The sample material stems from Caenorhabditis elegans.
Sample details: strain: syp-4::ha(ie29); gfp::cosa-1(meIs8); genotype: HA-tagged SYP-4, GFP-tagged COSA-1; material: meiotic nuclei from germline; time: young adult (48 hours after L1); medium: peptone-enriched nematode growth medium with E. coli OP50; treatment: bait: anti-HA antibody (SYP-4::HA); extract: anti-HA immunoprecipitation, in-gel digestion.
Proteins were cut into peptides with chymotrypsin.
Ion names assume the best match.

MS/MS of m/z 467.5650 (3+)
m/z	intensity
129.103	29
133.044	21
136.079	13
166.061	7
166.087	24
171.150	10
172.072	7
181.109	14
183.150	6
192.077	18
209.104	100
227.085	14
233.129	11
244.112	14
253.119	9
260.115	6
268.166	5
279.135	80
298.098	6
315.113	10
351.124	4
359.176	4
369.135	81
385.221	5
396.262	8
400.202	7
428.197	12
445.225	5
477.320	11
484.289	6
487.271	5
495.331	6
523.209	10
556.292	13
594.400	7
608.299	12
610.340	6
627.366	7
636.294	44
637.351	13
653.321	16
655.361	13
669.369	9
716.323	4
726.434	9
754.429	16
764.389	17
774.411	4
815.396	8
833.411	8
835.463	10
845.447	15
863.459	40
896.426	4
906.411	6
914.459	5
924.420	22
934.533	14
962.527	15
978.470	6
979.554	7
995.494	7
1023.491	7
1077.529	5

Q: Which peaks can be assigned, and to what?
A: {"y2 +PY": 279.135, "b2 +AH": 209.104, "b3 +C(cam)": 369.135, "b5 +PG": 523.209, "b6 +L": 636.294, "b7 +K": 764.389, "b8 +V": 863.459, "b9 +V": 962.527, "b3-H2O": 351.124, "b8-H2O": 845.447, "a2": 181.109, "a6": 608.299, "a8": 835.463, "a9": 934.533, "internal-PGL": 268.166, "internal-HC(cam)": 298.098, "internal-C(cam)PG": 315.113, "internal-VVC(cam)": 359.176, "internal-PGLK": 396.262, "internal-C(cam)PGL": 428.197, "internal-KVVC(cam)": 487.271, "internal-PGLKV": 495.331, "internal-PGLKVV": 594.400, "immonium C(cam)": 133.044}

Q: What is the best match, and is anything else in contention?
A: AHC(cam)PGLKVVC(cam)PY (high, 99%)